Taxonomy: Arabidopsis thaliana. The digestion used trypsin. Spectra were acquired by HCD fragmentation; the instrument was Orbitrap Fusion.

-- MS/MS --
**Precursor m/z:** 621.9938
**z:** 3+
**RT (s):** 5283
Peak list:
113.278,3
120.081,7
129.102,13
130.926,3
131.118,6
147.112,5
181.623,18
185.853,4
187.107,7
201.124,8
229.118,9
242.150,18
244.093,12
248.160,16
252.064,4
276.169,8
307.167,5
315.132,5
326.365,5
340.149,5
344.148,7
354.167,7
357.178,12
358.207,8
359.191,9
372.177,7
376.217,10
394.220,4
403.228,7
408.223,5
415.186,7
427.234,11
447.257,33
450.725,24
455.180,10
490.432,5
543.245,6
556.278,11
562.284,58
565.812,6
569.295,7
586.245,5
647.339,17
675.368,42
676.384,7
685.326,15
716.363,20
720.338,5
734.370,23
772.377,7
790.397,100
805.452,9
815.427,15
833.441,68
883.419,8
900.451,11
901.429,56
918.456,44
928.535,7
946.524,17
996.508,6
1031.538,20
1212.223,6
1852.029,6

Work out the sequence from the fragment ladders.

The precursor appears at m/z 621.9938 with charge 3+; its neutral mass is 1862.960 Da.

y series | from C-terminus | start H2O + H+ (19.018):
y1 147.112: +128.094 = K
y2 248.160: +101.048 = T
y3 376.217: +128.057 = Q
y4 447.257: +71.040 = A
y5 562.284: +115.027 = D
y6 675.368: +113.084 = L/I
y7 790.397: +115.029 = D
y8 918.456: +128.059 = Q
y9 1031.538: +113.082 = L/I
From the last y ion up to MH+: 832.43 = an open gap

b series, read from the N-terminus, starting from a proton (1.007):
b2 276.169: +275.162 = a gap (could be F + K, in either order)
b? 647.339: +371.170 = an open gap
b? 734.370: +87.031 = S
b? 833.441: +99.071 = V
b? 946.524: +113.083 = L/I

The steps fix (275.162 Da)(371.170 Da)SVLQDLDAQTK, where a mass stands for residues that they leave open. Any L could be I.

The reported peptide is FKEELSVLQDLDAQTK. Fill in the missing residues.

275.162 = FK (calculated 275.163)
371.170 = EEL (calculated 371.169)
Calculated mass 1862.963 Da; observed 1862.960 Da.

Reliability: confident, 99%
Ions assigned: imm(F) = 120.081 | y1-H2O = 129.102 | y1 = 147.112 | internal-SV = 187.107 | internal-LS = 201.124 | internal-DL = 229.118 | internal-LQ = 242.150 | internal-QD = 244.093 | y2 = 248.160 | b2 = 276.169 | internal-DAQ = 315.132 | internal-DLD = 344.148 | internal-EEL-H2O = 354.167 | internal-LQD = 357.178 | y3-H2O = 358.207 | y3-NH3 = 359.191 | internal-EEL = 372.177 | y3 = 376.217 | b7-H2O++ = 408.223 | internal-DLDA = 415.186 | y4 = 447.257 | y8-H2O++ = 450.725 | y5 = 562.284 | y10++ = 565.812 | b5 = 647.339 | y6 = 675.368 | b6-H2O = 716.363 | b6 = 734.370 | y7-H2O = 772.377 | y7 = 790.397 | a7 = 805.452 | b7-H2O = 815.427 | b7 = 833.441 | y8-H2O = 900.451 | y8-NH3 = 901.429 | y8 = 918.456 | b8 = 946.524 | y9 = 1031.538